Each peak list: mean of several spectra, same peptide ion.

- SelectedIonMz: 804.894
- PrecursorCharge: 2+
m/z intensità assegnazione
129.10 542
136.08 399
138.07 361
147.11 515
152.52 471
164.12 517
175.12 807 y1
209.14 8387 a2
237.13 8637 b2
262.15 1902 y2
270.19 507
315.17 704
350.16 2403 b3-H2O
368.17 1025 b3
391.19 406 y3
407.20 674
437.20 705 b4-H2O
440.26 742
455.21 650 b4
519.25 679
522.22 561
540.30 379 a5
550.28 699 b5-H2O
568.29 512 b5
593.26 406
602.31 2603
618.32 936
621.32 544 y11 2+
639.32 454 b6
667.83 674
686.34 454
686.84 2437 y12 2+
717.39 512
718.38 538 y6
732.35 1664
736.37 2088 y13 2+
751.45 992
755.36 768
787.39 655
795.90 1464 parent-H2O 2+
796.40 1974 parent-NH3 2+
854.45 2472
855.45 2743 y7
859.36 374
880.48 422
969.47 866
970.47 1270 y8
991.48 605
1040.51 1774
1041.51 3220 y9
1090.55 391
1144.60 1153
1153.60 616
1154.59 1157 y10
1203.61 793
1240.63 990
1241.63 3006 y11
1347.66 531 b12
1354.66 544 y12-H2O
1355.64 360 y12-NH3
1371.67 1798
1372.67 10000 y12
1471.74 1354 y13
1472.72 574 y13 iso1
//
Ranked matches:
1. HVMSIADHVVQ[Deamidated]ESR | 0.99
Theoretical neutral mass: 1607.7726 Da; Matched intensity: 68%; Bond coverage: 11 of 13; Order taken from the database: V9-Q11

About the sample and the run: The sample analysed here came from Escherichia coli. The technique used to fragment the peptides was HCD.